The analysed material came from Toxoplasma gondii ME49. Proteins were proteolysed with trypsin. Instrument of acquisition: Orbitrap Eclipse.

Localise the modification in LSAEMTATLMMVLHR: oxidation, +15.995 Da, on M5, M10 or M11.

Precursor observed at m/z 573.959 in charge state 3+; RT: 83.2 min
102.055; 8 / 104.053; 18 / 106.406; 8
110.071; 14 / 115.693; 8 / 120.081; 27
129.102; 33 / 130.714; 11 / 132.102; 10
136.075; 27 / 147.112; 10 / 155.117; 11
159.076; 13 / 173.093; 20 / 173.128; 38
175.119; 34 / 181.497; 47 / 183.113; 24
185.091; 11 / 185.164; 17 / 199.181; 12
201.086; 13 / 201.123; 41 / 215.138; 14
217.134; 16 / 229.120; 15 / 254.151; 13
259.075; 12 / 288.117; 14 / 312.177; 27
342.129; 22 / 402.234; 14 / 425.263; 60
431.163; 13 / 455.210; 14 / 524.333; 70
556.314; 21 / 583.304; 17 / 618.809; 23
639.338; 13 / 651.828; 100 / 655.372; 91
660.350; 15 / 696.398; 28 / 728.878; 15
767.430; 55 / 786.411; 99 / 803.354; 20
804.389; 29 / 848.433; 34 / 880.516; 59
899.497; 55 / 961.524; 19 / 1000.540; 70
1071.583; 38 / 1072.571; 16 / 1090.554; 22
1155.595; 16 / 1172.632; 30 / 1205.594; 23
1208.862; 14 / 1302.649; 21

The modification is assigned to M5: LSAEM(+15.99)TATLMMVLHR. The ion evidence from y6 at 786.411, y7 at 899.497 and y8 at 1000.540 matches a modified M5 and not a modification on M10. y5 at 655.372, y6 at 786.411 and y8 at 1000.540 can be matched with the modification on M5, but not with it on M11.

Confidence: 0.99
Ion assignments: 651.828 is y11-NH3^2+, 786.411 is y6, 655.372 is y5, 1000.540 is y8, 524.333 is y4, 425.263 is y3, 899.497 is y7, 201.123 is b2, 1071.583 is y9, 173.128 is a2, 175.119 is y1, 1172.632 is y10, 312.177 is y2, 183.113 is b2-H2O, 1302.649 is y11-NH3, 173.093 is TA internal, 803.354 is b8-H2O, 104.053 is M immonium, 1155.595 is y10-NH3, 288.117 is SAE internal, 110.071 is H immonium, 215.138 is TL internal, 254.151 is b3-H2O, 159.076 is SA internal, 201.086 is AE internal, 102.055 is E immonium